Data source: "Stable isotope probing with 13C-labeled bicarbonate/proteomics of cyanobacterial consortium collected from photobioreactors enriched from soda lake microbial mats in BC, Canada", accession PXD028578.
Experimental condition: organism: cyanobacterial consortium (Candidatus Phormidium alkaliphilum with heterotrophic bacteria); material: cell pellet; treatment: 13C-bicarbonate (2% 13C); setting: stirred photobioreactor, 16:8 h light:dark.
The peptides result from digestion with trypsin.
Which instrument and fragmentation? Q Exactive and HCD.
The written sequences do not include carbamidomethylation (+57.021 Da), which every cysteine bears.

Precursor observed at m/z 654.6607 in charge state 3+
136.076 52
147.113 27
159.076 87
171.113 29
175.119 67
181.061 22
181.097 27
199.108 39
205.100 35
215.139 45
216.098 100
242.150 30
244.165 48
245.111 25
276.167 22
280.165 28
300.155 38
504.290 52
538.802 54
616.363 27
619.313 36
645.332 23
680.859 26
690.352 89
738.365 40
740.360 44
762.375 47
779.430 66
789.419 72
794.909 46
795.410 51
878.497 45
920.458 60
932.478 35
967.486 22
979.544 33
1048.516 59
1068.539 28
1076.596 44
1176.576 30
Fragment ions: y1 +R 175.119, y4 +SNK 504.290, y5 +D 619.313, y6 +A 690.352, y7 +V 789.419, y8 +M 920.458, y9 +Q 1048.516, y10 +Q 1176.576, y11^2+ +L 645.332, y12^2+ +A 680.859, y13^2+ +D 738.365, y14^2+ +L 794.909, b2 +SA 159.076, internal LDA 300.155, y14^2+ isotope 795.410
Best match: SASQLDALQQMVADSNKR (0.99)
PTMs: none
Elemental formula: C79H136N26O30S
Precursor mass error: -1.7 ppm
Bond coverage: 13 of 17
Cleavage: one end was not made by the enzyme